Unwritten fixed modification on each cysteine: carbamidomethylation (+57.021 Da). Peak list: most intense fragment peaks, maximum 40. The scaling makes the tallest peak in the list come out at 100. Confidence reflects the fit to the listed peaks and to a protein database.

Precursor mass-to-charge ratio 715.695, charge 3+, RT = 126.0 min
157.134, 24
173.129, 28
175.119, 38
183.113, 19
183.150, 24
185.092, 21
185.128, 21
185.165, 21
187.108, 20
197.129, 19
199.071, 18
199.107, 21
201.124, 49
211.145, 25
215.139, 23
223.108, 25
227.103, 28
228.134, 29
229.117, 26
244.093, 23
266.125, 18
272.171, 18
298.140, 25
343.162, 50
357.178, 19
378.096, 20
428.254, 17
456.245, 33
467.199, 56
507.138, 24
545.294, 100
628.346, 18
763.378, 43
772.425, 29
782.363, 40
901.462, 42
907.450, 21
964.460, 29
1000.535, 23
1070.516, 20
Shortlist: {"NSHQPFAISYVENLPEATK": "high, 90%"}
Elemental formula: C96H145N25O31 | Share of listed intensity explained: 39% | Backbone bonds with an ion: 6 of 18 | Protein match: Fe2OG dioxygenase domain-containing protein (alkb-8, Q9U3P9) | Position in protein: 114-132 | Species: Caenorhabditis elegans
Marked peaks:
545.294 y5+
772.425 y7+
901.462 y8+
1000.535 y9+
467.199 b4+
782.363 b7+
964.460 b9-H2O+
298.140 internal-PEA
343.162 internal-VEN
357.178 internal-ENL
456.245 internal-VENL

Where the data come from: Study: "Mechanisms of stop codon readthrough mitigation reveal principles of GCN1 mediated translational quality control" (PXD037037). The study's record names Caenorhabditis elegans and Homo sapiens. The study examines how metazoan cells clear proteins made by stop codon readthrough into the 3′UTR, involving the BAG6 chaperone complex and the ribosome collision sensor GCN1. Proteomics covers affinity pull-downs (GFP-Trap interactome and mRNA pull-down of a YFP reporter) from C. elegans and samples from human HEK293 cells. Peptides were generated by digestion with trypsin. Instrument = Q Exactive HF; fragmentation = HCD.